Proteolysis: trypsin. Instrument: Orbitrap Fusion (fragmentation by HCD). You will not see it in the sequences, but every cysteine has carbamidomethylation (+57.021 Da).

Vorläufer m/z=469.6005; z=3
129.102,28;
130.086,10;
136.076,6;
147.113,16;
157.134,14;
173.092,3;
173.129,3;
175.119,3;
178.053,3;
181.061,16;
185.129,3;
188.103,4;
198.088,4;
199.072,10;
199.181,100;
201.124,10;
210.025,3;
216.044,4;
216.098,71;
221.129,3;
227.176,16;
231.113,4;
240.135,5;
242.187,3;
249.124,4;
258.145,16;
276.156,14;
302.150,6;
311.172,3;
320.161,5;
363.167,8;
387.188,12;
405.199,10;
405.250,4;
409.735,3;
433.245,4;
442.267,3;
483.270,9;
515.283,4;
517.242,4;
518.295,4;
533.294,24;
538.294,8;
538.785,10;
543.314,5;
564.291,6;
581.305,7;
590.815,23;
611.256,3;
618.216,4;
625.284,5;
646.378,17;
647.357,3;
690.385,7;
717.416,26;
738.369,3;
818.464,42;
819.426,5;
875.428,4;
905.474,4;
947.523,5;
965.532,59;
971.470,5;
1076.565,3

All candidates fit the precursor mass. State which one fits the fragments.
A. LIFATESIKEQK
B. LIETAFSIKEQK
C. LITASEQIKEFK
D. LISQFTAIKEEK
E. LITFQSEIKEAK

It's D: LISQFTAIKEEK. How many b and y ions match? 4 for A, 4 for B, 4 for C, 15 for D and 7 for E.

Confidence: almost certain
Fragment assignments: y1+ = 147.113, y2+ = 276.156, y3+ = 405.199, y4+ = 533.294, y5+ = 646.378, y6+ = 717.416, y7+ = 818.464, y7++ = 409.735, y8+ = 965.532, y8++ = 483.270, y10++ = 590.815, y11++ = 647.357, b2+ = 227.176, b4+ = 442.267, b6+ = 690.385, y1-H2O+ = 129.102, y1-NH3+ = 130.086, y2-H2O+ = 258.145, y3-H2O+ = 387.188, y4-H2O+ = 515.283, y8-H2O+ = 947.523, y9-NH3+ = 1076.565, y9-H2O++ = 538.294, y9-NH3++ = 538.785, a2+ = 199.181, int. AI-CO = 157.134, int. TA = 173.092, int. IS-CO = 173.129, int. AI = 185.129, int. SQ-CO = 188.103, int. SQ-H2O = 198.088, int. IS = 201.124, int. SQ = 216.098, int. FT-CO = 221.129, int. FT-H2O = 231.113, int. IK = 242.187, int. FT = 249.124, int. FTA-H2O = 302.150, int. FTA = 320.161, int. SQF = 363.167, int. FTAI = 433.245